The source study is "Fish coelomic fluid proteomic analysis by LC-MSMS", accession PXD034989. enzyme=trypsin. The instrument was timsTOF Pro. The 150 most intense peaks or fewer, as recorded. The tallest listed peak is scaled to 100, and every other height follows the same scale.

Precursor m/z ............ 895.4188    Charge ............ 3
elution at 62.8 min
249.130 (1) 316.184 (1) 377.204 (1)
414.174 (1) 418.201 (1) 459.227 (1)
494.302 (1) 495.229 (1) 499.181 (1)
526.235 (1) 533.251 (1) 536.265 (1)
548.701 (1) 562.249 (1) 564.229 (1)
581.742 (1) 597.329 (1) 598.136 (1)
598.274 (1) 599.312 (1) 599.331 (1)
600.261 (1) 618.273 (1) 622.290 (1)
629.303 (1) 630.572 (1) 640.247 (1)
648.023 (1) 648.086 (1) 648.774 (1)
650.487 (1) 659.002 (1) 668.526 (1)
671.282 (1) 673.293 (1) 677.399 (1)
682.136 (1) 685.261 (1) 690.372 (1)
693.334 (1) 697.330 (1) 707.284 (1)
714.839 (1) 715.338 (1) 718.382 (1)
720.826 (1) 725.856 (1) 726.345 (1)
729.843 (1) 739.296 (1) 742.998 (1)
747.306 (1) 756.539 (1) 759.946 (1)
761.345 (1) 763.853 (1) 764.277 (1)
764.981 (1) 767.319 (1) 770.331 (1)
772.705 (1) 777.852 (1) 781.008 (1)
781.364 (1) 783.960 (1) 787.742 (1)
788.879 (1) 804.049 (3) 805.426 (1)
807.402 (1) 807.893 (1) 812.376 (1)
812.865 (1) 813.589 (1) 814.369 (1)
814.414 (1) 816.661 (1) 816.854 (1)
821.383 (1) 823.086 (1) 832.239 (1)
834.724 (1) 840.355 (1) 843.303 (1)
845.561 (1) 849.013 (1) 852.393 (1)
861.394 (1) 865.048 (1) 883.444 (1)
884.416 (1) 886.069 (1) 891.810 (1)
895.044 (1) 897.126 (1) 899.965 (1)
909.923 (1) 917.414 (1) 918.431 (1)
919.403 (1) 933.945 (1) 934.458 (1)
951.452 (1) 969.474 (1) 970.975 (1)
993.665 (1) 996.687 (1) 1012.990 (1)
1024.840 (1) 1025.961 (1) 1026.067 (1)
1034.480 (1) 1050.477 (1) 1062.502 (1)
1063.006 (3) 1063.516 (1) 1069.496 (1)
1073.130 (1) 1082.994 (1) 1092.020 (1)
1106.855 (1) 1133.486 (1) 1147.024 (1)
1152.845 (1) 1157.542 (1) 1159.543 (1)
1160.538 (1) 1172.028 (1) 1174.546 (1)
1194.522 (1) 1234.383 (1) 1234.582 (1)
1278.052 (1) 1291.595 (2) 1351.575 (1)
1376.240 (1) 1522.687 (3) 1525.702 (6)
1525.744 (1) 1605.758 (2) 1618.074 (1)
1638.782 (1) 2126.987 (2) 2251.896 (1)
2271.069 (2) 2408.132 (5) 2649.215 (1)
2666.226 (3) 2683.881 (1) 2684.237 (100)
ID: FEHFGEAVEIPHGPSSDATLEC[+57.0215]VR
Chance of being right: 0.60
Could also be: something else (prob. 0.40)
Peaks accounted for: 2684.24 [p] | 1525.70 [y14] | 2408.13 [y22] | 2271.07 [y21] | 1291.60 [y12] | 1159.54 [b10] | 414.17 [b3] | 1638.78 [y15] | 1234.58 [y11] | 1062.50 [y20 2+] | 884.42 [y16 2+] | 697.33 [b12 2+] | 1160.54 [b10 13C] | 600.26 [b5-H2O] | 714.84 [y13 2+] | 852.39 [b16-H2O 2+] | 747.31 [b6] | 861.39 [b16 2+] | 933.95 [y17 2+] | 917.41 [b8] | 715.34 [y13 2+ 13C] | 618.27 [b5] | 969.47 [y18 2+] | 1050.48 [y9]